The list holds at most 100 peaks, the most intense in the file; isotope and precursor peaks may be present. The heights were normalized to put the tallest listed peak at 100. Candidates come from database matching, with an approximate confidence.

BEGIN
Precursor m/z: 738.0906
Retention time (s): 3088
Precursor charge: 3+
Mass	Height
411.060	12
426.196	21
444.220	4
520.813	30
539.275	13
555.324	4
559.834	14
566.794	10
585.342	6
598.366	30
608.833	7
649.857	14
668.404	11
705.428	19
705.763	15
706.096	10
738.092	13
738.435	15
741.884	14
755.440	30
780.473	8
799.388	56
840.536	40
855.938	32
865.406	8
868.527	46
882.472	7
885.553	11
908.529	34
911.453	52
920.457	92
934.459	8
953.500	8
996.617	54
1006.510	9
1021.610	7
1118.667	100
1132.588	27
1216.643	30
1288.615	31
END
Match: RVPTTLSIKPLGAIS[Phospho]PVLNR (high, 90%)
Modified residues: phosphorylation on S15
Theoretical neutral mass: 2211.2504 Da
Bonds covered: 7 of 19
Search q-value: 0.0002
Protein match: PDZ domain-containing protein 8 (PDZD8, Q8NEN9)
Residues the ladder does not order: R1-T5, P10-L11, G12-S15, P16-R20
Assignments:
| m/z | ion |
|---|---|
| 555.324 | b5+ |
| 559.834 | y11-H3PO4++ |
| 598.366 | y5+ |
| 608.833 | y11++ |
| 668.404 | b6+ |
| 705.428 | p-H3PO4+++ |
| 705.763 | p-H3PO4+++ isotope |
| 706.096 | p-H3PO4+++ 2nd isotope |
| 738.092 | p+++ |
| 755.440 | b7+ |
| 780.473 | y7-H3PO4+ |
| 868.527 | b8+ |
| 908.529 | y9-H3PO4+ |
| 996.617 | b9+ |
| 1006.510 | y9+ |
| 1021.610 | y10-H3PO4+ |
| 1118.667 | y11-H3PO4+ |
| 1216.643 | y11+ |

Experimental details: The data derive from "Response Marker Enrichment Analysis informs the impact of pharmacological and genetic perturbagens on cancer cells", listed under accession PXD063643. The sample was obtained from Homo sapiens. Experimental condition: strain: P31/FUJ; material: acute myeloid leukaemia cell line cells; health: acute myeloid leukaemia; extract: phosphopeptide enrichment (TiO2). The proteins were cleaved with trypsin. Instrument = Q Exactive.